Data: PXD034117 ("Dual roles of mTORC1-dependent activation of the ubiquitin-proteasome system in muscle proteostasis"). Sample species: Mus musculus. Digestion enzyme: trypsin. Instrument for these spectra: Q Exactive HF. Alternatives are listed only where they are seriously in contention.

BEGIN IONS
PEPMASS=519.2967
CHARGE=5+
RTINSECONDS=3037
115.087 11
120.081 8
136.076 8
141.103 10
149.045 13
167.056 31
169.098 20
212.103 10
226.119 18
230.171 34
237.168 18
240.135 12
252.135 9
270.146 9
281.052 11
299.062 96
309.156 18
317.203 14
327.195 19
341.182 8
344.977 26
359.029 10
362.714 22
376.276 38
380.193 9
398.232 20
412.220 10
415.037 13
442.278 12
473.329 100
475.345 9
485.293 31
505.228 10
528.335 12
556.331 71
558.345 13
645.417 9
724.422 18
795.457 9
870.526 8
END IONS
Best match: (+229.16)-SPAAPAAASASLSPATAAPQTAPK(+229.16) (high)
Modified residues: a TMT 6/10/11-plex tag on the N-terminus and a TMT 6/10/11-plex tag on K24
Precursor mass error: +5.6 ppm
From protein: Nascent polypeptide-associated complex subunit alpha, muscle-specific form (Naca, P70670)
Residues: 1647-1670
Species: Mus musculus
Neutral mass: 2591.447 Da
Order not shown by the fragments: P2-A3, P5-A6, A8-A18, P19-Q20, T21-A22
Peaks accounted for:
230.171  whole tag
237.168  y2^2+
240.135  internal PAA
252.135  internal PAT-18
270.146  internal PAT
317.203  b1
341.182  internal PATA
376.276  y1
412.220  internal PATAA
473.329  y2
485.293  b3
528.335  a4
556.331  b4
645.417  y4
724.422  b6
795.457  b7
870.526  y6